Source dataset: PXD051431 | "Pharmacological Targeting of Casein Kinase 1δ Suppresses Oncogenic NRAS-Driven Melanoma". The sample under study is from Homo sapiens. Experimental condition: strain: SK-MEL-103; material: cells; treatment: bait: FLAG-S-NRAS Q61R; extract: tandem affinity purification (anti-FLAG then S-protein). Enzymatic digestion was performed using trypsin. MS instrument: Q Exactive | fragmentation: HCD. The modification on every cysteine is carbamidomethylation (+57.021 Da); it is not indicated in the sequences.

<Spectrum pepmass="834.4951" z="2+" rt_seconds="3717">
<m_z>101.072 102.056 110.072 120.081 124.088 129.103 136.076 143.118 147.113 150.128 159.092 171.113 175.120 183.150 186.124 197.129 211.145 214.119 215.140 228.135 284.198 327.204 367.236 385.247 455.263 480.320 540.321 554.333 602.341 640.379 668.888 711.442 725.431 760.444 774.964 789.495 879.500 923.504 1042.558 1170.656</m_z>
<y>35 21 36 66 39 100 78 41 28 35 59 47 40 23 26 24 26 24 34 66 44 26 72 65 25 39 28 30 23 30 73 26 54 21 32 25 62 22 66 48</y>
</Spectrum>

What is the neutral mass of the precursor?
1666.976 Da, from (m/z − 1.00728) × 2.

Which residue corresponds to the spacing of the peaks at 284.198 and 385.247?
The observed gap, 101.049, agrees with the residue mass of threonine (T), 101.048.

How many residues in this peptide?
Number of residues: 15.

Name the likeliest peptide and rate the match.
1) GILTLKYPIEHGIIT | 99%

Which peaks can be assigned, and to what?
102.056: y1-H2O, 110.072: imm H, 136.076: imm Y, 143.118: a2, 171.113: b2, 183.150: internal PI-CO, 211.145: internal PI, 215.140: y2-H2O, 284.198: b3, 367.236: b4-H2O, 385.247: b4, 480.320: b5-H2O, 540.321: y5, 774.964: b14++, 789.495: b7, 879.500: y8, 1042.558: y9, 1170.656: y10